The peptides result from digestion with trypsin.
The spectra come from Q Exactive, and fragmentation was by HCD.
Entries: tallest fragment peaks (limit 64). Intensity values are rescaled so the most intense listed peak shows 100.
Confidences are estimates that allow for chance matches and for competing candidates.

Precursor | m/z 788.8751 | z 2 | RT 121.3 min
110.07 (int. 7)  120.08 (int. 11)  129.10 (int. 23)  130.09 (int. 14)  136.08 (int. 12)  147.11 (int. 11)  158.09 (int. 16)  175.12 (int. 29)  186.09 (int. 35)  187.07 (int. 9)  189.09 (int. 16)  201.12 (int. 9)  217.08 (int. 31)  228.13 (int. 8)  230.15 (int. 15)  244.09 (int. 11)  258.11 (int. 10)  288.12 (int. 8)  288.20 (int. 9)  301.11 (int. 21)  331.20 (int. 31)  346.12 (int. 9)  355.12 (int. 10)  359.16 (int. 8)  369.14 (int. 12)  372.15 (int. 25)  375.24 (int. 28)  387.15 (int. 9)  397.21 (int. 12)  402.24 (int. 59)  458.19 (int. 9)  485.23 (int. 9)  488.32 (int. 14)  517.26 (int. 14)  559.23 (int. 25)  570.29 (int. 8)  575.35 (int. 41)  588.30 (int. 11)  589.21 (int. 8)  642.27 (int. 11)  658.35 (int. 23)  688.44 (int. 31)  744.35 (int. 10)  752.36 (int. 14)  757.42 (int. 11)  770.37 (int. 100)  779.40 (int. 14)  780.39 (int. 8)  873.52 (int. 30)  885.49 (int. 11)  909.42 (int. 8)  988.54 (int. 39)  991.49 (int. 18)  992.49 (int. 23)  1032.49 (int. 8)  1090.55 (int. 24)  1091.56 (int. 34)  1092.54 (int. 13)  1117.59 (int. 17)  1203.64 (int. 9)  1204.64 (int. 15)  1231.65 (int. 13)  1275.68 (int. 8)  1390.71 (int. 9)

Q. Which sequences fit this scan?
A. SEENEDGQLSLSIR, very strong, 99%

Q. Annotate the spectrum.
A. 575.35 -> y5 | 988.54 -> y9 | 217.08 -> b2 | 688.44 -> y6 | 873.52 -> y8 | 175.12 -> y1 | 375.24 -> y3 | 301.11 -> internal DGQ | 1117.59 -> y10 | 189.09 -> a2 | 158.09 -> y1-NH3 | 488.32 -> y4 | 288.20 -> y2 | 346.12 -> b3 | 589.21 -> b5

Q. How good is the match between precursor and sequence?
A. Using the theoretical m/z of 788.8761, one obtains an error of -1.3 ppm.

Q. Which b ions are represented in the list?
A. b2, b3 and b5.